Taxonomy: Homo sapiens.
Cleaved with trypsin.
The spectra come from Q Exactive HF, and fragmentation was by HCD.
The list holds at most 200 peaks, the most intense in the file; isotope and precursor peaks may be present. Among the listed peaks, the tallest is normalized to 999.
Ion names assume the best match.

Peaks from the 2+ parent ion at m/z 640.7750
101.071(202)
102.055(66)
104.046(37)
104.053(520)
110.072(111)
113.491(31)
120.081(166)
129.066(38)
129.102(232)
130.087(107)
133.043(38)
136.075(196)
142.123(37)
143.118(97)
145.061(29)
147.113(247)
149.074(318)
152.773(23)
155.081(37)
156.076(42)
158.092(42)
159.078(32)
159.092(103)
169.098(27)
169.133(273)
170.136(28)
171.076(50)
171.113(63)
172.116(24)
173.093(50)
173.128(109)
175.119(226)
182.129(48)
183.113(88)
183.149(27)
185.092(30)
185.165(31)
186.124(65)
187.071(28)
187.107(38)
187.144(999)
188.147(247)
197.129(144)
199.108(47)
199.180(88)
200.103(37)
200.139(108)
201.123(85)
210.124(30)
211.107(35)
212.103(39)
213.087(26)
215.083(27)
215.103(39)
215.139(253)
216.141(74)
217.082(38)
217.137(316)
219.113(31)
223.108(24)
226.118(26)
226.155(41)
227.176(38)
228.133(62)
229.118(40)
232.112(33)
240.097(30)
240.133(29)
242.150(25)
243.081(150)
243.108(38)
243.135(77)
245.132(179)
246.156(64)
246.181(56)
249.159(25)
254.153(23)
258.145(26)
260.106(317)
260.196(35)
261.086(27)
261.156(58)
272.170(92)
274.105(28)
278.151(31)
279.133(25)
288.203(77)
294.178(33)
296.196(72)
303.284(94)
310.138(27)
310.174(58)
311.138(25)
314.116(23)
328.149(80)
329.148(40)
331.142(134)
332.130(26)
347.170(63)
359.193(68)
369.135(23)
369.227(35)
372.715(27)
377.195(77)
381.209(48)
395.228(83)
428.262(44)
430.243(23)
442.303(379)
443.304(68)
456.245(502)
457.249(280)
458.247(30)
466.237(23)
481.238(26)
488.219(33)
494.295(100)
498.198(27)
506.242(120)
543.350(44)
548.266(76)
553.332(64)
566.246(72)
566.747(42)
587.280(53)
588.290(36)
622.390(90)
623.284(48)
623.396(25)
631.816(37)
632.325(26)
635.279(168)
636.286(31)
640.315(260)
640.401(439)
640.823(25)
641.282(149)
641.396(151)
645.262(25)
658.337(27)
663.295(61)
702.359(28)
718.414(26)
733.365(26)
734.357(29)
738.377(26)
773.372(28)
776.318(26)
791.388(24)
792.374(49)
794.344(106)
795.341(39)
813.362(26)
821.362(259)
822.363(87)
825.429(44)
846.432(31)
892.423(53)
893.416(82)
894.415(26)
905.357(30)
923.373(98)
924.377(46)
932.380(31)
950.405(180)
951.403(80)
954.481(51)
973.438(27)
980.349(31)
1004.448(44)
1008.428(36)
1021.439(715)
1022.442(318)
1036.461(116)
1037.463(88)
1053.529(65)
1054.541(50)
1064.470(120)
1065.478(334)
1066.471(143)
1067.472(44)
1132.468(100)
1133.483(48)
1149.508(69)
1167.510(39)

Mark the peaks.
175.12  y1 +R
246.16  y2 +A
377.20  y3 +M
506.24  y4 +E
635.28  y5 +E
821.36  y6 +W
950.41  y7 +E
1021.44  y8 +A
1149.51  y9 +Q
260.11  b2 +MQ
331.14  b3 +A
158.09  y1-NH3
932.38  y7-H2O
1132.47  y9-NH3
566.25  y9-H2O^2
243.08  b2-NH3
314.12  b3-NH3
232.11  a2
332.13  int EMA
101.07  Imm-Q
102.06  Imm-E
104.05  Imm-M
159.09  Imm-W
566.75  y9-H2O^2 13C
636.29  y5 13C
822.36  y6 13C
951.40  y7 13C
1022.44  y8 13C

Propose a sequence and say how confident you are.
MQAEWEEMAR, probability 99%
Likely also present: TLGDTGFMPPDK [z=2] - y1 147.11, b2 215.14, y3 359.19, y4 456.25, y6 734.36, y8 892.42, y10 1064.47